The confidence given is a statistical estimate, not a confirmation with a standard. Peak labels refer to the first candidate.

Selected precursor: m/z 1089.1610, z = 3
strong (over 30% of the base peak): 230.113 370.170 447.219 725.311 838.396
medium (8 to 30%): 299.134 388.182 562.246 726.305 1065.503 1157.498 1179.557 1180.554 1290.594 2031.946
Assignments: 447.219: y4; 562.246: y5 +D; 725.311: y6 +Y; 838.396: y7 +L; 1065.503: y10 +GAV; 1179.557: y11 +N; 2031.946: y18; 230.113: b2 +TQ; 388.182: b4 +SA; 1290.594: y12-17; 299.134: b3-18; 370.170: b4-18; 1180.554: y11 isotope
Proposed peptides:
* TQSAWNSDSEKPFDDHLQNGAVLYDNEGK (90%)
Error: +0.5 ppm | Explained intensity: 93% | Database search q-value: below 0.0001 | Source protein: Glucosyltransferase-I (gtfB, P08987) | Location: 340-368 | Species: Streptococcus mutans | Precursor neutral mass: 3264.461 Da | Stretches of unproven order: T1-Q2, S3-A4, W5-K11, P12-Q18, G20-V22, N26-K29

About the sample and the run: The material is from Streptococcus mutans serotype C. Peptides were generated by digestion with trypsin. Instrument used: Q Exactive HF.